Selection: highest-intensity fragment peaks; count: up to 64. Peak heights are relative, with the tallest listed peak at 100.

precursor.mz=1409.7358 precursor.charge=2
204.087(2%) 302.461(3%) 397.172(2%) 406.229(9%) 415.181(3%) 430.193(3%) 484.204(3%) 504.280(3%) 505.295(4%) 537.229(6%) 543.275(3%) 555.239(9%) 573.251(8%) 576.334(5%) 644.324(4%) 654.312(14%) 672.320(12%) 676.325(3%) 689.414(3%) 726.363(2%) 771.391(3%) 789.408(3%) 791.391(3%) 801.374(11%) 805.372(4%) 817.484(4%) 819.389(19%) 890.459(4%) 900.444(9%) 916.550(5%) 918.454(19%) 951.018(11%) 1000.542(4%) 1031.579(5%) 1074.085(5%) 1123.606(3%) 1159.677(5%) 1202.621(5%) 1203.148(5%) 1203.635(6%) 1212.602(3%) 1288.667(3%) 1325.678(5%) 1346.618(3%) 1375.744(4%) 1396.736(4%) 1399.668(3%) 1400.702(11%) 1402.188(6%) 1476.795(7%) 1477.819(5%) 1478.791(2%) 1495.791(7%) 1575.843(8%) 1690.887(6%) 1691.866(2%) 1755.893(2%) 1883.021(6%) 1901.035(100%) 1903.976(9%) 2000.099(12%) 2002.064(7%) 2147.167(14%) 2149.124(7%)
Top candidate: ELGDSAVFVPLDVTSEKDVQLAVSTAK (confidence 99%)
Formula: C124H204N30O44
Precursor error: -2.7 ppm
Intensity explained: 73%
Bonds covered: 18 of 26
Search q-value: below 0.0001
Protein's organism: Nasonia vitripennis
Labelled peaks:
  1901.035 y(18)
  819.389 b(8)
  918.454 b(9)
  654.312 b(7)-H2O
  2147.167 y(20)
  2000.099 y(19)
  672.320 b(7)
  951.018 y(18)²⁺
  801.374 b(8)-H2O
  900.444 b(9)-H2O
  406.229 y(4)
  555.239 b(6)-H2O
  573.251 b(6)
  1575.843 y(15)
  1476.795 y(14)
  1883.021 y(18)-H2O
  1690.887 y(16)
  576.334 y(6)
  1074.085 y(20)²⁺
  916.550 y(9)
  1031.579 y(10)
  1159.677 y(11)
  505.295 y(5)
  1375.744 y(13)
  817.484 y(8)
  644.324 a(7)
  1000.542 y(19)²⁺
  890.459 a(9)
  689.414 y(7)
  1288.667 y(25)²⁺
  791.391 a(8)
  484.204 b(5)-H2O
  415.181 b(4)
  1123.606 y(21)²⁺
  397.172 b(4)-H2O

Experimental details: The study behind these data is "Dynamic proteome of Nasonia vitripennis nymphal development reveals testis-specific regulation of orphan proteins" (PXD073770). Sample species: Nasonia vitripennis. Proteolysis was carried out with trypsin. Run on Q Exactive HF.